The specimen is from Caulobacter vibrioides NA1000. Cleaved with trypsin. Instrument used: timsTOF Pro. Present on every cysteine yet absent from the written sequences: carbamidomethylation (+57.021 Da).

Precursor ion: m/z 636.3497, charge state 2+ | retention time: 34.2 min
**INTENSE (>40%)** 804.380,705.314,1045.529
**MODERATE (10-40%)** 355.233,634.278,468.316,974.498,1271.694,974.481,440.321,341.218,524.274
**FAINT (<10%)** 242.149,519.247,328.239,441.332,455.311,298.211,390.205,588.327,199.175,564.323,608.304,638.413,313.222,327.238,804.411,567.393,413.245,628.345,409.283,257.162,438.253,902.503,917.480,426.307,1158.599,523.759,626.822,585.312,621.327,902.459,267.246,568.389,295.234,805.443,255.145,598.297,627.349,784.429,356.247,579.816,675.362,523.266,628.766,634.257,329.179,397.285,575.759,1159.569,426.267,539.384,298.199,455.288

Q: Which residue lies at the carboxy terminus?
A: Arginine, i.e. R.

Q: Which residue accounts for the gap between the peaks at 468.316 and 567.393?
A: With a residue mass of 99.068, valine (V) matches the gap of 99.077.

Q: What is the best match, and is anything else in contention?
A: LLAGIVADETGGR
Certainty: secure
Other candidates: none

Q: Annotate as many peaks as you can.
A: 242.149 int LAG, 298.211 b3, 327.238 a4, 341.218 int AGIV, 355.233 b4, 390.205 y4, 440.321 a5, 468.316 b5, 519.247 y5, 523.266 y11++, 567.393 b6, 579.816 y12++, 627.349 precursor-H2O++, 634.278 y6, 638.413 b7, 705.314 y7, 804.380 y8, 917.480 y9, 974.498 y10, 1045.529 y11, 1158.599 y12, 1271.694 precursor

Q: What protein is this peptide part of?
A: Zinc-dependent metalloprotease, MMP subfamily 2 (CCNA_03467, A0A0H3CF07), residues 790 to 802.